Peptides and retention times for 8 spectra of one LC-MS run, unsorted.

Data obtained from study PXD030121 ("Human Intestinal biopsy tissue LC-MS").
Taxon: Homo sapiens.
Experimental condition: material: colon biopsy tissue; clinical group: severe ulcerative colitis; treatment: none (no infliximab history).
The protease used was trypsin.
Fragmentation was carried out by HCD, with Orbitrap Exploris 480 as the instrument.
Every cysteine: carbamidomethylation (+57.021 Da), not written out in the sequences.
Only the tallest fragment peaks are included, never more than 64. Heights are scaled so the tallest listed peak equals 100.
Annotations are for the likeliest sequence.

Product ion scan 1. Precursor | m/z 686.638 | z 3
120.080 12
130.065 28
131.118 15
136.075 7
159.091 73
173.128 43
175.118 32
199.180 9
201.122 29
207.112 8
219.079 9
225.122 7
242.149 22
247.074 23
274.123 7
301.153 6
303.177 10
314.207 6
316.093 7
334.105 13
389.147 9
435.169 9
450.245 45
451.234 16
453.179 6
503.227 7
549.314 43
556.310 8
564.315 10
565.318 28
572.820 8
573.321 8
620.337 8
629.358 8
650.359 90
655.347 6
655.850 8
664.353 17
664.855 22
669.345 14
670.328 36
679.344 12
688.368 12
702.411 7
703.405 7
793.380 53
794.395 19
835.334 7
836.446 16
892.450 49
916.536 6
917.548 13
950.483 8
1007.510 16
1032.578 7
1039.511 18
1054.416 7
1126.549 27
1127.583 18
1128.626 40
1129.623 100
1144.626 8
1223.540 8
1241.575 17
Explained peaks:
120.080: F immonium
159.091: W immonium
173.128: a(2)
175.118: y(1)
201.122: b(2)
303.177: y(2)
314.207: b(3)
389.147: int LCD
450.245: y(3)
549.314: y(4)
650.359: y(5)
835.334: b(7)
836.446: y(6)
950.483: y(8)
1007.510: y(9)
First choice: TVLCDMDTDGGGWTVFQR
Confidence in the match: confident, 99%
Recorded at 71.0 min

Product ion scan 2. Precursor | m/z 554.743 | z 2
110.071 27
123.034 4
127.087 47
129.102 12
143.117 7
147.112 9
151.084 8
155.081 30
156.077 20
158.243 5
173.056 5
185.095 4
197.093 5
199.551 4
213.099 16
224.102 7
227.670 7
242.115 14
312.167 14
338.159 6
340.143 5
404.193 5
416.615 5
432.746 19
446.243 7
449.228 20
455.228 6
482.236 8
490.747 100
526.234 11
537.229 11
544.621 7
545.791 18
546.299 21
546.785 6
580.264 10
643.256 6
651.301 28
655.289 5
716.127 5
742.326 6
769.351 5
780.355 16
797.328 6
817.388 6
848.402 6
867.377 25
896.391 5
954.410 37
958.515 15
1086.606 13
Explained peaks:
110.071: H immonium
127.087: a(2)
155.081: b(2)
156.077: y(1)
213.099: y(2)
224.102: b(3)-H2O
242.115: b(3)
312.167: y(3)
340.143: int AMH
449.228: y(4)
526.234: y(10)^2
580.264: y(5)
651.301: y(6)
780.355: y(7)
797.328: b(8)
867.377: y(8)
896.391: b(9)
954.410: y(9)
First choice: GPSSEAMHVGH
Confidence in the match: confident, 99%
Recorded at 8.2 min

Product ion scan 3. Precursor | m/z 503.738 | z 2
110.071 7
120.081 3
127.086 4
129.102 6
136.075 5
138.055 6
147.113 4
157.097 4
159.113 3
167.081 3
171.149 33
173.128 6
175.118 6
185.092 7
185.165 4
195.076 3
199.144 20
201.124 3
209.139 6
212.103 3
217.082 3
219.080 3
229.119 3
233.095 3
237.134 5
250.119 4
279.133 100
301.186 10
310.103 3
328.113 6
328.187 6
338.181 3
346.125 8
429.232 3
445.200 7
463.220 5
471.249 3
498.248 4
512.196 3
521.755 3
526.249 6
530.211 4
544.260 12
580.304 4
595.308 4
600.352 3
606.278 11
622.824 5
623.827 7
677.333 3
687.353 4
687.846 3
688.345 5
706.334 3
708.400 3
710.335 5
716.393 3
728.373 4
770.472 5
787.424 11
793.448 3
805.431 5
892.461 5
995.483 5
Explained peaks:
136.075: Y immonium
157.097: int PS-CO
167.081: int PS-H2O
171.149: a(2)
185.092: int PS
199.144: b(2)
201.124: int VE-CO
217.082: int TD
229.119: int VE
279.133: y(2)
328.113: int ETD-H2O
328.187: b(3)
346.125: int ETD
429.232: b(4)
463.220: y(4)
526.249: b(5)-H2O
544.260: b(5)
710.335: b(7)-H2O
First choice: VVETDPSPY
Confidence in the match: confident, 98%
Recorded at 24.1 min

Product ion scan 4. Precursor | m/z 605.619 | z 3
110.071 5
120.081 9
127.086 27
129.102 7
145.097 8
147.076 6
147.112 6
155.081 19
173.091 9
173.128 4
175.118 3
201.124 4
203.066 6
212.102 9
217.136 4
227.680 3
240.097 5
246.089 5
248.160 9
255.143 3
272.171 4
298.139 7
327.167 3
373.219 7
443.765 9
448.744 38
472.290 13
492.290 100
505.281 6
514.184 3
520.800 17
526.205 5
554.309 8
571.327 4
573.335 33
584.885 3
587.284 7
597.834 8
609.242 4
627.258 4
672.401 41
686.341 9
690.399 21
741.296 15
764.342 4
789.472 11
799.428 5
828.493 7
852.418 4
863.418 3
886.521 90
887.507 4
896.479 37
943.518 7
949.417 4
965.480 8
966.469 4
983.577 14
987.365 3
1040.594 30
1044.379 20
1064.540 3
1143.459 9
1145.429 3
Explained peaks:
110.071: H immonium
175.118: y(1)
255.143: y(2)-NH3
272.171: y(2)
373.219: y(3)
472.290: y(4)
514.184: b(9)-NH3^2
526.205: b(4)
573.335: y(5)
609.242: b(5)-H2O
627.258: b(5)
672.401: y(6)
741.296: b(6)
828.493: y(8)
943.518: y(9)
987.365: b(8)
1044.379: b(9)
1143.459: b(10)
First choice: HCDLTNMDGVVTVTPR
Confidence in the match: confident, 99%
Recorded at 43.3 min

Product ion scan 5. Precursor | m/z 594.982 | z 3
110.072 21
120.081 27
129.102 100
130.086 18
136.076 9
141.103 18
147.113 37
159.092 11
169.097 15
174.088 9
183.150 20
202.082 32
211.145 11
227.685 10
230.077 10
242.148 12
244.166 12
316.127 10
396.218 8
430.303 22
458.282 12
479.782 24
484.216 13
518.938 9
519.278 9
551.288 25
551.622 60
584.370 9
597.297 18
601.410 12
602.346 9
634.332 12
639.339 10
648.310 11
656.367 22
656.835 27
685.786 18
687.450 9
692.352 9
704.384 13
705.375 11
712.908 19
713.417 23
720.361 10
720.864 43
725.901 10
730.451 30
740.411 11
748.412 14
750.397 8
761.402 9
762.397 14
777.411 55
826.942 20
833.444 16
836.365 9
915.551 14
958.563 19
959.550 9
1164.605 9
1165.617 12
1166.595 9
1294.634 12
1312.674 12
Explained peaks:
129.102: y(1)-H2O
130.086: y(1)-NH3
147.113: y(1)
174.088: a(2)
202.082: b(2)
316.127: b(3)
430.303: y(4)
484.216: b(5)
584.370: y(5)-NH3
597.297: b(6)
601.410: y(5)
713.417: y(6)-NH3
725.901: y(13)-NH3^2
730.451: y(6)
First choice: NSNPALNDNLEK[Carbamyl]GLLK
Confidence in the match: probable, 90%
Recorded at 55.1 min

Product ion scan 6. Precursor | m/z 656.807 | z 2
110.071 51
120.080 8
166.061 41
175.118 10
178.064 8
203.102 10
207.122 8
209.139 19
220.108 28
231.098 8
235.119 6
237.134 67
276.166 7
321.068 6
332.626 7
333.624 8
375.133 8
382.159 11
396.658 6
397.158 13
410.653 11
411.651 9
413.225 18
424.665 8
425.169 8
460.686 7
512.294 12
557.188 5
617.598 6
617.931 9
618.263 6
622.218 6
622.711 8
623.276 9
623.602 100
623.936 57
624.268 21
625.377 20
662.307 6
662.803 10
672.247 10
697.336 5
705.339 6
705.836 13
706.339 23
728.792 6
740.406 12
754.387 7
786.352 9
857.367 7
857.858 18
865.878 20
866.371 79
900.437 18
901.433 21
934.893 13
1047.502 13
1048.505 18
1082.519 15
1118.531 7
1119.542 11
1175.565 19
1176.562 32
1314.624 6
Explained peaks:
110.071: H immonium
120.080: F immonium
175.118: y(1)
276.166: y(2)
413.225: y(3)
512.294: y(4)
625.377: y(5)
740.406: y(6)
900.437: y(7)
1047.502: y(8)
1118.531: y(9)
1175.565: y(10)
First choice: HGAFCDLVHTR
Confidence in the match: probable, 90%
Recorded at 20.4 min

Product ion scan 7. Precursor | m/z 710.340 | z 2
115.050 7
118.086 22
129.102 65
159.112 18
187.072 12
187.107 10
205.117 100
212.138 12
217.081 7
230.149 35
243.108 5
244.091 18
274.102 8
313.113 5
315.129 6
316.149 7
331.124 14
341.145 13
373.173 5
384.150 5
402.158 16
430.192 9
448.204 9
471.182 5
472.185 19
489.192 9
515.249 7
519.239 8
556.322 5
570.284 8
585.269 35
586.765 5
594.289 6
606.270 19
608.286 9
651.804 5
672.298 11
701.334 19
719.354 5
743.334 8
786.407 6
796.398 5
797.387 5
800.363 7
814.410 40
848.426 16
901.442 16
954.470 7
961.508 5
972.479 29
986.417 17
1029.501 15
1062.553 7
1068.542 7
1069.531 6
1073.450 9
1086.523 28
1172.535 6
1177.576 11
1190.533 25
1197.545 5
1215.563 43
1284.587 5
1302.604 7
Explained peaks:
115.050: int GG
118.086: y(1)
187.072: int GE
187.107: y(2)-H2O
205.117: y(2)
212.138: b(2)-H2O
217.081: int ES
230.149: b(2)
244.091: int QD
274.102: int GES
315.129: int AGGE
316.149: y(3)-H2O
331.124: int GGES
341.145: int PQD
373.173: y(4)-H2O
430.192: y(5)-H2O
448.204: y(5)
472.185: int PQDM
515.249: b(10)^2
519.239: y(6)
570.284: b(5)
585.269: int PQDMI
606.270: y(7)
608.286: b(12)^2
651.804: b(13)^2
672.298: int PQDMIS
719.354: y(8)
796.398: b(7)-H2O
797.387: b(7)-NH3
814.410: b(7)
901.442: b(8)
954.470: b(9)-H2O
972.479: b(9)
1029.501: b(10)
1086.523: b(11)
1190.533: y(12)
1197.545: b(12)-H2O
1215.563: b(12)
1284.587: b(13)-H2O
1302.604: b(13)
First choice: TKPQDMISAGGESV
Confidence in the match: confident, 99%
Recorded at 31.7 min

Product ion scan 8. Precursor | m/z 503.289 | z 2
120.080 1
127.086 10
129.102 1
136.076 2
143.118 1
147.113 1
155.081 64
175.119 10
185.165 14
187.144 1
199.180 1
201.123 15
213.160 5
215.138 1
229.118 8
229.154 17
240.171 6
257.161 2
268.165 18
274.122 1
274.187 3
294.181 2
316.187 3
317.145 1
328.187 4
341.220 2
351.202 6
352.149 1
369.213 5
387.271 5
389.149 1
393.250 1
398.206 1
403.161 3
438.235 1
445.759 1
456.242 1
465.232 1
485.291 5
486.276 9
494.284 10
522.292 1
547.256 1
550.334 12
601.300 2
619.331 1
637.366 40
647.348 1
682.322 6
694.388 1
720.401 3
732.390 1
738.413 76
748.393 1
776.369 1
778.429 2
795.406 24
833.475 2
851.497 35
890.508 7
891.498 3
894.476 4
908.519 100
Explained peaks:
127.086: a(2)
136.076: Y immonium
155.081: b(2)
175.119: y(1)
185.165: int LV-CO
187.144: int LT-CO
213.160: int LV
215.138: int LT
240.171: a(3)
257.161: y(2)-NH3
268.165: b(3)
274.187: y(2)
341.220: a(4)
351.202: b(4)-H2O
352.149: int TSY
369.213: b(4)
387.271: y(3)
438.235: b(5)-H2O
445.759: y(8)-H2O^2
456.242: b(5)
465.232: int LTSY
494.284: p-H2O^2
550.334: y(4)
601.300: b(6)-H2O
637.366: y(5)
720.401: y(6)-H2O
732.390: b(7)
738.413: y(6)
851.497: y(7)
890.508: y(8)-H2O
891.498: y(8)-NH3
908.519: y(8)
First choice: PGLTSYLVR
Confidence in the match: confident, 99%
Recorded at 59.0 min